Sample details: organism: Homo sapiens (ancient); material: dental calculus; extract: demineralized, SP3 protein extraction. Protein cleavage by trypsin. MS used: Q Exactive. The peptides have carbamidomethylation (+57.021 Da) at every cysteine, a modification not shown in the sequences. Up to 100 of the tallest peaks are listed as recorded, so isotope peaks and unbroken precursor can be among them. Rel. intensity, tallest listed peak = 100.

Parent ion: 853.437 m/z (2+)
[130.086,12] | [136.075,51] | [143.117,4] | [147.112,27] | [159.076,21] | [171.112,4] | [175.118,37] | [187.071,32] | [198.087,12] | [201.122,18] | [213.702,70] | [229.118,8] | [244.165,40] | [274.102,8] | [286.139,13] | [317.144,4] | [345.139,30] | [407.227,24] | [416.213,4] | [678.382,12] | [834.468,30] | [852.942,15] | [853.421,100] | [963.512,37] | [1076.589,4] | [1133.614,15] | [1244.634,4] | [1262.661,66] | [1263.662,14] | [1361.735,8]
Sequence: SAGEVDAIEGVTGLYPK
Conf.: 99%
Competing matches: none in contention
Modifications: none; Intensity explained: 65%; Bond coverage: 10 of 16; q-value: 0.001; Precursor neutral mass: 1704.859 Da
Identified fragments:
147.112,y1
244.165,y2
407.227,y3
678.382,y6
834.468,y8
963.512,y9
1076.589,y10
1262.661,y12
1361.735,y13
159.076,b2
345.139,b4
130.086,y1-NH3
198.087,b3-H2O
317.144,a4
143.117,int GL-CO
171.112,int GL
187.071,int GE
201.122,int VT
229.118,int EV
286.139,int GEV
136.075,imm Y
1263.662,y12 iso1